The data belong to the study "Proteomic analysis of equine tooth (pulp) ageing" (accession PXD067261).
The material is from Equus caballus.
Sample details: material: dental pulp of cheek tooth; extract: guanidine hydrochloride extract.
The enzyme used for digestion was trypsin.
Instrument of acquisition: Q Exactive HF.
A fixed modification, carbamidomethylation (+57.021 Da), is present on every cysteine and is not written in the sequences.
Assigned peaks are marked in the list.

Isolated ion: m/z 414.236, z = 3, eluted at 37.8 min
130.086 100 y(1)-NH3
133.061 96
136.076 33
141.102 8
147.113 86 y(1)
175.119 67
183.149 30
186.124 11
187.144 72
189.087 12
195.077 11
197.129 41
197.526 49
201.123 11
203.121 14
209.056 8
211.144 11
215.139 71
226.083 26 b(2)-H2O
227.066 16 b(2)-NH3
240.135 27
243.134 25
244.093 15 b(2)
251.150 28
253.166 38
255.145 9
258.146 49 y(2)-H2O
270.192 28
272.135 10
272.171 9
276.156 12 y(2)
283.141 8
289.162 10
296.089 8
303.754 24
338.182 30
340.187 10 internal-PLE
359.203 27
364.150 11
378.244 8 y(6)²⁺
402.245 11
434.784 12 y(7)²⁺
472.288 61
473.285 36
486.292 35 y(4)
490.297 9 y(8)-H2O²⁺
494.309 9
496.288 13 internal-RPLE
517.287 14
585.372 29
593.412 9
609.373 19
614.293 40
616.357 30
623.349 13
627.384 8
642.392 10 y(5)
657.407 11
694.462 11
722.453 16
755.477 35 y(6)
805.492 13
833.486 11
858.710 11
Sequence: DQEILRPLEK, confident
PTMs: none | Molecular formula: C54H93N15O18 | Calculated mass: 1239.6823 Da | Matched intensity: 27% | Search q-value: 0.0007 | Protein: Nestin (NES, F6YXF3) | Position in protein: 958-967 | Species: Equus caballus | Observed mass: 1239.686 Da | Residues the ladder does not order: D1-Q2, P7-L8